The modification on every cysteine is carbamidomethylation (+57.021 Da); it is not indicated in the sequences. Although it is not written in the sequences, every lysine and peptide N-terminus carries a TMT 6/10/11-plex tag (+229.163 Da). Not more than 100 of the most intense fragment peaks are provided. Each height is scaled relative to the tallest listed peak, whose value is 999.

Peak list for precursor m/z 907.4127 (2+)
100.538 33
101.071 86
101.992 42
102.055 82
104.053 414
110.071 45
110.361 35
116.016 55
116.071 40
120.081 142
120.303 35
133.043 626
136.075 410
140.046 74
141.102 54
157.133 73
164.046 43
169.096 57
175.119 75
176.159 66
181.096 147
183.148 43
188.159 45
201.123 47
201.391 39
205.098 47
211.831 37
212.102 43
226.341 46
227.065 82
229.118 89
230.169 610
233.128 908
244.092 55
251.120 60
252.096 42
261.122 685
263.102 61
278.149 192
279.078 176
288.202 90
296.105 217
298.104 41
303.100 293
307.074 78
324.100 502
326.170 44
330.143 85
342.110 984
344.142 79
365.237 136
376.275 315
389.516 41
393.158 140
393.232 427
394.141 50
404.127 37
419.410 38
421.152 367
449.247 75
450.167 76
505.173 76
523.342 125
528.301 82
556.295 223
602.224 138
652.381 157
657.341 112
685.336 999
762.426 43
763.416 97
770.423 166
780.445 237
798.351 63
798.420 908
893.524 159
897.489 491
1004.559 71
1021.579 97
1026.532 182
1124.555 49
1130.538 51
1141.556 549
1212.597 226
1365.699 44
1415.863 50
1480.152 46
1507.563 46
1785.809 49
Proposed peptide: YYEIVEDAPYCY (firm, 99%)
Modifications: only the fixed ones
Chemical formula: C82[13C]4H117N14[15N]O26S
Error: -0.6 ppm
Intensity explained: 54%
Protein: Coronin (NEMVEDRAFT_v1g12130, A7SAI2)
Location: 289-300
Observed mass: 1812.811 Da
What each peak is: Imm-E (102.055) | Imm-C(cam) (133.043) | Imm-Y (136.075) | tag ion (230.169) | y2-18 (324.100) | y2 (342.110) | internal VED (344.142) | a1 (365.237) | b1 (393.232) | internal PYC (421.152) | y3 (505.173) | a2 (528.301) | b2 (556.295) | y4 (602.224) | a3 (657.341) | b3 (685.336) | a4 (770.423) | b4 (798.420) | b5 (897.489) | b6 (1026.532) | b7 (1141.556) | b8 (1212.597)

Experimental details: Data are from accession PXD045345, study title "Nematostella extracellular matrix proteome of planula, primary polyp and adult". The sample under study is from Nematostella vectensis. enzyme=trypsin. Acquired on Q Exactive.